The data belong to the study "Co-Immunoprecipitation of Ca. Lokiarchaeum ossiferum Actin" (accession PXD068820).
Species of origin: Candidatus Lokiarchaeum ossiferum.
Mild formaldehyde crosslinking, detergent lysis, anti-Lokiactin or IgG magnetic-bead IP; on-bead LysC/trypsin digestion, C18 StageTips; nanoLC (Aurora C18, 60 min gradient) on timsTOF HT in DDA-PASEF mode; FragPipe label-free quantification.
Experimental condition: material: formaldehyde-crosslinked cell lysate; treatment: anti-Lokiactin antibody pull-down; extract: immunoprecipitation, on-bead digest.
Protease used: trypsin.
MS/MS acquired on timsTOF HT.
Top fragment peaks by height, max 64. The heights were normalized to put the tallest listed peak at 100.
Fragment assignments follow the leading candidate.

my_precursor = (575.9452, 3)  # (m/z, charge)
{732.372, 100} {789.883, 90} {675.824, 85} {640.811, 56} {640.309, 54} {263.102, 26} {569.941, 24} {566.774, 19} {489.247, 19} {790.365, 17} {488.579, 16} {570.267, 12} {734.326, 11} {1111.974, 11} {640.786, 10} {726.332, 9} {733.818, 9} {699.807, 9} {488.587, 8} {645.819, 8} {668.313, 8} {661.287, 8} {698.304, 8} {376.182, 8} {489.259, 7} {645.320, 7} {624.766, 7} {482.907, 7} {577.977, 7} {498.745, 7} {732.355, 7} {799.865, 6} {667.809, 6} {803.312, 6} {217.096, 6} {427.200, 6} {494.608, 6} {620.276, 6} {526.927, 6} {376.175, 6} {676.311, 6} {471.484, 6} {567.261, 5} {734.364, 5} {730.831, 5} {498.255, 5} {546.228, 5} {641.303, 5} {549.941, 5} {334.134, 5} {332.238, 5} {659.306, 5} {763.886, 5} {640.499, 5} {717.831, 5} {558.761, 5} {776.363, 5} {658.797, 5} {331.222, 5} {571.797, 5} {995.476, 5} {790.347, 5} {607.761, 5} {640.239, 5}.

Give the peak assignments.
995.476 = y8 | 566.774 = y9(2+) | 640.309 = y10(2+) | 675.824 = y11(2+) | 732.372 = y12(2+) | 488.579 = y12(3+) | 789.883 = y13(2+) | 526.927 = y13(3+) | 263.102 = b2 | 376.182 = b3 | 640.786 = b10(2+) | 698.304 = b11(2+) | 733.818 = b12(2+) | 790.365 = b13(2+) | 489.247 = y8-18(2+) | 569.941 = p-18(3+) | 570.267 = p-17(3+) | 640.811 = y10(2+)+i | 734.326 = b12(2+)+i

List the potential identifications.
FDLAFHYDRDDALK [almost certain]